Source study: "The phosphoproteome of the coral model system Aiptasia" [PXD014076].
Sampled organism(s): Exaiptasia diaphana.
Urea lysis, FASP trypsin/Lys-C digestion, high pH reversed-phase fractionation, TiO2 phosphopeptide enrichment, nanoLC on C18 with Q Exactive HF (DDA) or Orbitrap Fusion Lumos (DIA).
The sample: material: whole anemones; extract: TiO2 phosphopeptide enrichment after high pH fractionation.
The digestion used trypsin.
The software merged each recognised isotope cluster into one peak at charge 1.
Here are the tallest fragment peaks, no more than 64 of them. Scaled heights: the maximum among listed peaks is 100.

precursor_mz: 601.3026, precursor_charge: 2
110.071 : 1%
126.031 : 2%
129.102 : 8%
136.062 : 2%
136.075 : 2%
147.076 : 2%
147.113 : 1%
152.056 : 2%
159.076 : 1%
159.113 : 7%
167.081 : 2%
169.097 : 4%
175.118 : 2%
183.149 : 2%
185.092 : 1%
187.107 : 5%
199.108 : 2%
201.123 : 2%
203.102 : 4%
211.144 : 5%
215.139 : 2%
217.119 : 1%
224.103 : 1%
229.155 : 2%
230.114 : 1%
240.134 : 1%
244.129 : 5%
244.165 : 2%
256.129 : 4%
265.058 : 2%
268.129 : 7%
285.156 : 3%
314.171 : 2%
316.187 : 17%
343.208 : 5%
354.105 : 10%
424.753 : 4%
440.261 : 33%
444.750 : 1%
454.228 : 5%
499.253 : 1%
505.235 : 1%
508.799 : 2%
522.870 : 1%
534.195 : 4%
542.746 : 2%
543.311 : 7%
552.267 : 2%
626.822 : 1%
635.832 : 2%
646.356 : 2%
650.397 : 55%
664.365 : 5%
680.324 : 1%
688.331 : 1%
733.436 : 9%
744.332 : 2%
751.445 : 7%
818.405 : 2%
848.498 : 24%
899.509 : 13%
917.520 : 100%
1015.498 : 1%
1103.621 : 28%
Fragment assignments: 159.11 (a2), 169.10 (b2-H2O), 175.12 (y1), 183.15 (internal-PL-CO), 187.11 (b2), 199.11 (internal-PT), 211.14 (internal-PL), 256.13 (b3-H3PO4), 265.06 (internal-S(+79.97)P), 343.21 (y3), 354.11 (b3), 424.75 (y8(2+)), 440.26 (y4), 454.23 (b5-H3PO4), 508.80 (y10-H3PO4(2+)), 534.20 (b5-H2O), 650.40 (y6), 664.37 (b7-H3PO4), 733.44 (y7-H2O), 744.33 (b7-H2O), 751.45 (y7), 848.50 (y8), 917.52 (y9-H3PO4), 1015.50 (y9)
Peptide call: SVS(+79.97)PTPLPPAR
Confidence: 0.99
Mods: phosphorylation on S3; Calculated monoisotopic mass: 1200.5904 Da; Mass error: +0.2 ppm; Share of listed intensity explained: 68%; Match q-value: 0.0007; Measured neutral mass: 1200.591 Da